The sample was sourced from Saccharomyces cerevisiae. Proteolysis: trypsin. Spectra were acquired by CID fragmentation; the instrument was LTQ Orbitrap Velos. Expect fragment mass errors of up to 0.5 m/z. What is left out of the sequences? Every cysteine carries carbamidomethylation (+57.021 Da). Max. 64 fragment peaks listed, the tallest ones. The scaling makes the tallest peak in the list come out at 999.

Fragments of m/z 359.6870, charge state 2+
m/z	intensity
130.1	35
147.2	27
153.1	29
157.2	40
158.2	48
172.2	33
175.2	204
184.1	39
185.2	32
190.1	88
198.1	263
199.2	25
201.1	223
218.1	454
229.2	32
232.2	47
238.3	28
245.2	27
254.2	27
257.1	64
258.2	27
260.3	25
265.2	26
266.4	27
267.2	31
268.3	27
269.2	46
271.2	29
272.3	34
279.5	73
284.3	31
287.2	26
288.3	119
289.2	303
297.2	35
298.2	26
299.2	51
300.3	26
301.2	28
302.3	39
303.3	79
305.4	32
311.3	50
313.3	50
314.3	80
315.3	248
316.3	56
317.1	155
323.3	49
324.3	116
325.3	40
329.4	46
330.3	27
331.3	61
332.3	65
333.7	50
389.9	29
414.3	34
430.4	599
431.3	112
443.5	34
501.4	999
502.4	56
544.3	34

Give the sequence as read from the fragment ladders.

Precursor at m/z 359.6870 and 2+, hence neutral mass 717.359 Da.

Stepping through the y ions from the C-terminus, beginning from water plus a proton (19.018):
y1 175.2: +156.2 = R
y2 288.3: +113.1 = L/I
y4 430.4: +142.1 = a gap consistent with A + A
y5 501.4: +71.0 = A
MH+ exceeds the last y ion by 217.0, corresponding to a gap that fits C(+57.02) + G (order open)

b ions, from the N-terminus, starting at a proton (1.007):
b2 218.1: +217.1 = a gap that fits C(+57.02) + G (order open)
b3 289.2: +71.1 = A
b5 431.3: +142.1 = a gap consistent with A + A
b6 544.3: +113.0 = L/I
Interval from the last b ion to the full peptide (MH+ less H2O): 156.1 = R

Putting the steps together: [217.1 Da]A[142.1 Da]LR. This is not a full sequence. Read L as L or I.

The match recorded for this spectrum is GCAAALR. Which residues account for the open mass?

GC[Carbamidomethyl] weighs 217.052, for the gap of 217.1.
AA weighs 142.074, for the gap of 142.1.
Calculated mass 717.359 Da; observed 717.359 Da.

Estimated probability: 0.98
Peak assignments:
157.2 → y1-H2O
158.2 → y1-NH3
175.2 → y1
190.1 → a2
218.1 → b2
288.3 → y2
289.2 → b3
430.4 → y4
431.3 → b5
501.4 → y5
502.4 → y5 isotope
544.3 → b6